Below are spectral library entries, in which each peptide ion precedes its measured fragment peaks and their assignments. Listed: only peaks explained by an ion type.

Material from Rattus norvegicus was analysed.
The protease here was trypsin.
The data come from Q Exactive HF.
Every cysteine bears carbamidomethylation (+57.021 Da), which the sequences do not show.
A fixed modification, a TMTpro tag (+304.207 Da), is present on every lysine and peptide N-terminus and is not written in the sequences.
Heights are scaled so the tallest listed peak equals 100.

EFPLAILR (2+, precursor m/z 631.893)
120.081 100 immonium F
158.092 3 y1-NH3
175.119 23 y1
271.176 5 y2-NH3
282.181 5 internal PLA
288.203 2 y2
305.215 8 cleaved tag
395.265 3 internal PLAI
406.262 5 a1
434.257 37 b1
553.330 2 a2
581.324 30 b2
665.433 3 y6-NH3
682.462 9 y6
812.503 2 y7-NH3
829.530 24 y7
862.499 23 b5
975.584 8 b6
1262.780 99 parent
How sure: 99%

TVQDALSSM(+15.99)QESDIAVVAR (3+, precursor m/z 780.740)
175.119 20 y1
235.075 4 internal SM(+15.99)
244.093 9 internal QD
246.156 15 y2
258.108 4 internal QE
276.102 5 internal M(+15.99)Q
305.214 9 cleaved tag
345.224 23 y3
406.262 16 b1
444.293 11 y4
505.330 26 b2
515.330 20 y5
628.414 25 y6
633.389 22 b3
743.441 16 y7
748.415 84 b4
791.459 5 a5
819.453 100 b5
830.473 55 y8
904.542 6 a6
932.537 47 b6
941.505 6 y9-H2O
959.516 43 y9
1001.560 11 b7-H2O
1019.570 20 b7
1069.567 10 y10-H2O
1070.549 20 y10-NH3
1087.578 43 y10
1106.605 6 b8
1170.613 12 parent^2
1234.613 7 y11
1257.645 15 y12-CH4SO
1321.638 6 y12
1344.677 20 y13-CH4SO
1408.674 7 y13
How sure: 99%

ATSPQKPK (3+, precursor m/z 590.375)
348.257 6 a1
376.251 13 b1
451.320 14 y1
477.299 8 b2
546.320 4 b3-H2O
548.373 54 y2
564.331 16 b3
789.441 9 b5
980.675 4 y3
1193.750 9 a6
1205.785 23 y5
1221.744 26 b6
1292.818 7 y6
1393.866 7 y7
1769.109 100 parent
How sure: 99%

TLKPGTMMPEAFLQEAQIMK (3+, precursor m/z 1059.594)
227.103 4 internal PE
298.140 8 internal PEA
305.214 11 cleaved tag
329.146 4 internal QEA
406.262 7 b1
445.208 4 internal PEAF
451.320 37 y1
519.346 6 b2
582.360 52 y2
695.445 34 y3
806.477 9 y4-NH3
823.503 23 y4
894.540 30 y5
923.653 8 a3
951.649 60 b3
1005.568 5 y6-H2O
1023.583 27 y6
1105.723 5 b5
1134.617 9 y7-NH3
1151.641 19 y7
1206.771 19 b6
1264.728 11 y8
1309.816 11 a7
1319.802 4 b7-H2O
1337.812 54 b7
1411.795 6 y9
1440.856 18 a8
1468.851 100 b8
1482.834 4 y10
1666.951 6 a10
1694.946 46 b10
1708.926 14 y12
1737.990 7 a11
1765.983 71 b11
1885.057 16 a12
1913.051 63 b12
2026.136 28 b13
2154.195 16 b14
2283.239 16 b15
2482.330 8 b17
How sure: 99%